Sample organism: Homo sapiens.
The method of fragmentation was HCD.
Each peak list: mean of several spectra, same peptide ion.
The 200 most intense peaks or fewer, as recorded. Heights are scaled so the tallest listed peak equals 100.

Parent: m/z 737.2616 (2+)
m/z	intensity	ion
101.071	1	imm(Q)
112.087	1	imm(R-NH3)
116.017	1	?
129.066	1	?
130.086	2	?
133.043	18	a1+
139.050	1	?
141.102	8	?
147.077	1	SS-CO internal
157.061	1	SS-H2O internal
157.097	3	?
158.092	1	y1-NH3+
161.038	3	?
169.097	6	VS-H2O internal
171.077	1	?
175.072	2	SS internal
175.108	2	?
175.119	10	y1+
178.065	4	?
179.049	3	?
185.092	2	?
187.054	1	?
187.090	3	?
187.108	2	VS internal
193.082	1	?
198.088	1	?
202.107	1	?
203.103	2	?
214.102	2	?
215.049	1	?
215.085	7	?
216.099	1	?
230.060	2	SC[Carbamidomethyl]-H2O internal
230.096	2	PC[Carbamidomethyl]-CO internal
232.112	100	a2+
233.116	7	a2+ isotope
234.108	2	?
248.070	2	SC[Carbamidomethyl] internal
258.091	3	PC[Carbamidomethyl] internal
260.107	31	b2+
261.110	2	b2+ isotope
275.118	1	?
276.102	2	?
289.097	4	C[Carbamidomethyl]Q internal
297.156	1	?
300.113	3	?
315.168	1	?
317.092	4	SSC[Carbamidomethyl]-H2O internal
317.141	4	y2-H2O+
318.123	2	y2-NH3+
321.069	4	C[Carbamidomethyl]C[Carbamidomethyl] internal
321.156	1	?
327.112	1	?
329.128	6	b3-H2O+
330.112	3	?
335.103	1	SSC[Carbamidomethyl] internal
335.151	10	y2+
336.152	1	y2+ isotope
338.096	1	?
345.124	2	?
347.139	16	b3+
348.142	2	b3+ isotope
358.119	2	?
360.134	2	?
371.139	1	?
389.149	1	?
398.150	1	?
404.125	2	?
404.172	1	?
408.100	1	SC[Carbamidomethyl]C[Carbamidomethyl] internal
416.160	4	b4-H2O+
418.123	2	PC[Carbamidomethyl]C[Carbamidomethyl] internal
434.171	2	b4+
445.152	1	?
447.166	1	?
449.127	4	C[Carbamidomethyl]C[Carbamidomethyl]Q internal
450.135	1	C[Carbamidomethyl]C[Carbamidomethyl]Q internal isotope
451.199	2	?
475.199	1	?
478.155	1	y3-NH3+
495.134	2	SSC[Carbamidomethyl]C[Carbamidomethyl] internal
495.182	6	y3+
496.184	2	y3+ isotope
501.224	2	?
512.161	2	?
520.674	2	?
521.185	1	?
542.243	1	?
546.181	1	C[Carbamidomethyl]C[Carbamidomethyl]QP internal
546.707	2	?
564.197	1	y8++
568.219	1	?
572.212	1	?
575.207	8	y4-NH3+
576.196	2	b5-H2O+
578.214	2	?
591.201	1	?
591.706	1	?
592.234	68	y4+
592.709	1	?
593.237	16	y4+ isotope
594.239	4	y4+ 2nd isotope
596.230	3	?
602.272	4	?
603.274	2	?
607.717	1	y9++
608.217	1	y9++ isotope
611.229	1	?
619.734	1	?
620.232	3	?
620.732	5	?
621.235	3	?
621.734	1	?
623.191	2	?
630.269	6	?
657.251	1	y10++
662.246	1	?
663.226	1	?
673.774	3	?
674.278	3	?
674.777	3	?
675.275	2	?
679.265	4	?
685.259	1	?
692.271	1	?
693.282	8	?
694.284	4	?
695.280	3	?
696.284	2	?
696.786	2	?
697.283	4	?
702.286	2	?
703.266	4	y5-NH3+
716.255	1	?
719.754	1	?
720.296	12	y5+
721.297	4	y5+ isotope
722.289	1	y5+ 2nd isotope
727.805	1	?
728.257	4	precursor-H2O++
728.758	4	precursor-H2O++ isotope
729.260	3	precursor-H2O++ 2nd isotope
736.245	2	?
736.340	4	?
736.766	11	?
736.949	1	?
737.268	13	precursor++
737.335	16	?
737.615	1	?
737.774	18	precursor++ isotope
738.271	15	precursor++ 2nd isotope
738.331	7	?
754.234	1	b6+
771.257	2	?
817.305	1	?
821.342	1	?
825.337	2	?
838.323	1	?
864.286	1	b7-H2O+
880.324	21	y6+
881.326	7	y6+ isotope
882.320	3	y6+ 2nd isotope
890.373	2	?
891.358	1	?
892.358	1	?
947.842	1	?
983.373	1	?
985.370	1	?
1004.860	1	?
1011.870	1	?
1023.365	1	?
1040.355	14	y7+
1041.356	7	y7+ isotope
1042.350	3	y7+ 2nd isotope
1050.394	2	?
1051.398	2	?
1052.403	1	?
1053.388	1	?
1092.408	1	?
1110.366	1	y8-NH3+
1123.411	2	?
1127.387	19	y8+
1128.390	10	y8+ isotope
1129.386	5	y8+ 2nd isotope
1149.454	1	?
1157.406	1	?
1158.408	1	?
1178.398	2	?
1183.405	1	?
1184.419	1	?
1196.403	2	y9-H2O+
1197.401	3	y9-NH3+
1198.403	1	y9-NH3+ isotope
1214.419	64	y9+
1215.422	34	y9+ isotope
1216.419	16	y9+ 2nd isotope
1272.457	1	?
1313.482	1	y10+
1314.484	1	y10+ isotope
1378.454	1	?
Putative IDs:
#1 C[Carbamidomethyl]VSSC[Carbamidomethyl]C[Carbamidomethyl]QPC[Carbamidomethyl]C[Carbamidomethyl]R, probability 99%
Mods: carbamidomethylation on C1, carbamidomethylation on C5, carbamidomethylation on C6, carbamidomethylation on C9 and carbamidomethylation on C10
Matched intensity: 73%
Backbone bonds with an ion: 10 of 10
Order not shown by the fragments: none